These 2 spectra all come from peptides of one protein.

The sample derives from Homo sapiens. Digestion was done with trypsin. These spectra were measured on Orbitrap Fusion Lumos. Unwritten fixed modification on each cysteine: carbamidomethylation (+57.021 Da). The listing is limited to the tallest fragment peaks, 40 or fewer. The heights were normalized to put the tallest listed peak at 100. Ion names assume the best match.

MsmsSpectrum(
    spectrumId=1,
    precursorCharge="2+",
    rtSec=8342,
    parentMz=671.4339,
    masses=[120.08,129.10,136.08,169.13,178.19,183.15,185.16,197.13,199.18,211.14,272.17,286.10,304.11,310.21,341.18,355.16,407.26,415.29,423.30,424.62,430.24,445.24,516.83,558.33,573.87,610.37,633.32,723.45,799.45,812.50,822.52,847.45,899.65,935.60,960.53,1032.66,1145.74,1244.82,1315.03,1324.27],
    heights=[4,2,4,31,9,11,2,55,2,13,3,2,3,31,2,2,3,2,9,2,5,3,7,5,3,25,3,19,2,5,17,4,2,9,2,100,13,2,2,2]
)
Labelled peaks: y2 at 272.17; y5 at 610.37; y6 at 723.45; y7 at 822.52; y8 at 935.60; y9 at 1032.66; y9²⁺ at 516.83; y10 at 1145.74; y11 at 1244.82; b2 at 197.13; b3 at 310.21; b4 at 407.26; a2 at 169.13; LP-CO internal at 183.15; LP internal at 211.14; VLPL internal at 423.30
Possible identities:
1) PVLPLVLPLQPR: confident

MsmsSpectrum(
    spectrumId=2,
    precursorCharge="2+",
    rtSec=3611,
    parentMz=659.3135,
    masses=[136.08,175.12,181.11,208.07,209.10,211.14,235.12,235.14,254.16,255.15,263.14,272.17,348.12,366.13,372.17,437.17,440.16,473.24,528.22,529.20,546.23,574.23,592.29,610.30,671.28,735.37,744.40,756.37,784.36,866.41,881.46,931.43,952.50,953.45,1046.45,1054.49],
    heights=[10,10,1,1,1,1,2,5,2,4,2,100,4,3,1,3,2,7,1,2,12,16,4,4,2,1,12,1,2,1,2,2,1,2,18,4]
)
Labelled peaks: y1 at 175.12; y2 at 272.17; y6 at 744.40; y7 at 881.46; y8 at 952.50; b3 at 366.13; b4 at 437.17; b5 at 574.23; b6 at 671.28; b7 at 784.36; b8 at 931.43; b9 at 1046.45; y2-H2O at 254.16; y2-NH3 at 255.15; b3-H2O at 348.12; a5 at 546.23; a7 at 756.37; AH-CO internal at 181.11; AH internal at 209.10; PL internal at 211.14; HP internal at 235.12; YAH internal at 372.17; PLFD internal at 473.24; immonium Y at 136.08
Possible identities:
1) DSYAHPLFDPR: confident

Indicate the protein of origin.
Rod outer segment membrane protein 1 (ROM1, Q03395).

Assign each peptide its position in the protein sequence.
PVLPLVLPLQPR (3-14), DSYAHPLFDPR (232-242).

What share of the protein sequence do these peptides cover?
Out of 351 residues, 23; that is 7%.